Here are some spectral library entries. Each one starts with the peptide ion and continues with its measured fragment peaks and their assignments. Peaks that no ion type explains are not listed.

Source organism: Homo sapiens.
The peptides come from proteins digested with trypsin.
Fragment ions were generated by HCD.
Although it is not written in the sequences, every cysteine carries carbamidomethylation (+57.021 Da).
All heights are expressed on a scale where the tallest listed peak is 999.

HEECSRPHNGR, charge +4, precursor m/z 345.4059
BEGIN PEAKS
102.055 = 85 immonium E
110.072 = 999 immonium H
112.087 = 68 immonium R-17
133.043 = 62 immonium C(cam)
158.093 = 88 y1-17
175.119 = 290 y1
215.113 = 42 y2-17
232.140 = 124 y2
239.114 = 55 a2
242.126 = 21 y4(2+)
249.099 = 53 b2-18
267.108 = 88 b2
290.650 = 21 y5(2+)
328.492 = 20 y8(3+)
329.154 = 56 y3-17
341.151 = 95 p-17(4+)
341.401 = 62 p-17(4+) M+1
368.702 = 24 y6(2+)
378.139 = 52 b3-18
383.164 = 19 b9(3+)
400.162 = 98 b6(2+)
403.704 = 18 y7-17(2+)
412.219 = 78 y7(2+)
448.688 = 47 b7(2+)
483.241 = 49 y4
483.719 = 19 y8-17(2+)
492.234 = 60 y8(2+)
517.222 = 20 b8(2+)
580.297 = 49 y5
END PEAKS
Estimated probability: 0.99